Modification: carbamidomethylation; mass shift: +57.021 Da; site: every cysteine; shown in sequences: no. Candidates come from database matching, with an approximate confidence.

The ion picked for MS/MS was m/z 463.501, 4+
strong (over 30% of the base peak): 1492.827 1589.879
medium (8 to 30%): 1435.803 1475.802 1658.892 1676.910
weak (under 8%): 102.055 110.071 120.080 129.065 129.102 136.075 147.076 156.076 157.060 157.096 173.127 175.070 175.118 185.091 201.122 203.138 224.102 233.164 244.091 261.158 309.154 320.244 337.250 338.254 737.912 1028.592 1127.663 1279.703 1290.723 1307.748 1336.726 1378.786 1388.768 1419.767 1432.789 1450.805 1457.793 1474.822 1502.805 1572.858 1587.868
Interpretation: SSSPGGAYVTRSSAVRLR [90%]
Mods: none; Measured neutral mass: 1849.975 Da; Residues the ladder does not order: Y8-L17
Fragment annotation:
ion	m/z
int. GA	129.065
Y immonium	136.075
a2	147.076
b2-H2O	157.060
int. SP-CO	157.096
int. VT-CO	173.127
b2	175.070
y1	175.118
int. SP	185.091
int. VT	201.122
b3-H2O	244.091
y14-H2O²⁺	737.912
y9-NH3	1028.592
y10-NH3	1127.663
y11-NH3	1290.723
y11	1307.748
y12	1378.786
y13	1435.803
y14-H2O	1474.822
y14-NH3	1475.802
y14	1492.827
y15-NH3	1572.858
y15	1589.879
y16	1676.910

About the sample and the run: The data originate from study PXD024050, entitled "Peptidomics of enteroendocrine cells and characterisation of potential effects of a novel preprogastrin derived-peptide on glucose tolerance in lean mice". Taxon: Mus musculus. No enzymatic digestion preceded the measurement of these peptides. MS used: Q Exactive.